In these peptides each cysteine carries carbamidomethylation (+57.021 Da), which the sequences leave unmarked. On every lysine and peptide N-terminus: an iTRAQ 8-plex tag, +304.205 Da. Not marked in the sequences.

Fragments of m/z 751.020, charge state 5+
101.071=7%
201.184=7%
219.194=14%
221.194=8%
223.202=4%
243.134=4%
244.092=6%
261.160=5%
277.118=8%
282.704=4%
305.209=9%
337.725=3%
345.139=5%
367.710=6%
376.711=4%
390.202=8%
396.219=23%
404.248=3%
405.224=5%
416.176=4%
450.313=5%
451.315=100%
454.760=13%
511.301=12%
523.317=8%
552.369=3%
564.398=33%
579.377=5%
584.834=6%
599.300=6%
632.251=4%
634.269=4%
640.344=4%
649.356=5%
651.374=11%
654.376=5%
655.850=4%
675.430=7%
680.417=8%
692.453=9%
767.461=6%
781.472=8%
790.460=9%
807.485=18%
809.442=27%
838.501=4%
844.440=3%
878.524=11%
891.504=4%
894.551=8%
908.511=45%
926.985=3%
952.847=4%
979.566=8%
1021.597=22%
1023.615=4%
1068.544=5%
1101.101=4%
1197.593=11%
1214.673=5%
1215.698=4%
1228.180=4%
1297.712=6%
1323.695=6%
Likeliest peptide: FAQTGVLFELEDLKEVSEQTADQIK
Estimated confidence: almost certain, 99%
Mods: only the fixed ones | Formula: C147[13C]21H272N39[15N]3O53 | From protein: Lon N-terminal domain-containing protein (PTTT1_LOCUS37390, A0A8J9X6G6) | Location: 171-195 | Protein's organism: Phaeodactylum tricornutum | Measured neutral mass: 3750.064 Da
Explained peaks:
101.071 → Imm-Q
243.134 → int. EL
244.092 → int. DQ
261.160 → int. LF
277.118 → int. FE
282.704 → y2++
305.209 → cleaved tag
345.139 → int. SEQ
390.202 → int. LFE
404.248 → y4++
416.176 → int. QTAD
451.315 → y1
523.317 → b2
564.398 → y2
651.374 → b3
675.430 → y3-NH3
692.453 → y3
790.460 → y4-NH3
807.485 → y4
809.442 → b5
878.524 → y5
908.511 → b6
979.566 → y6
1021.597 → b7
1214.673 → b16++
1297.712 → b9
1323.695 → y9

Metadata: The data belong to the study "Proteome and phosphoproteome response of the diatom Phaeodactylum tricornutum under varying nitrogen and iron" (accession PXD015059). organism=Phaeodactylum tricornutum. Conditions of this sample: material: cells. The digesting enzyme was trypsin. The mass spectrometer used for acquisition was LTQ Orbitrap Velos.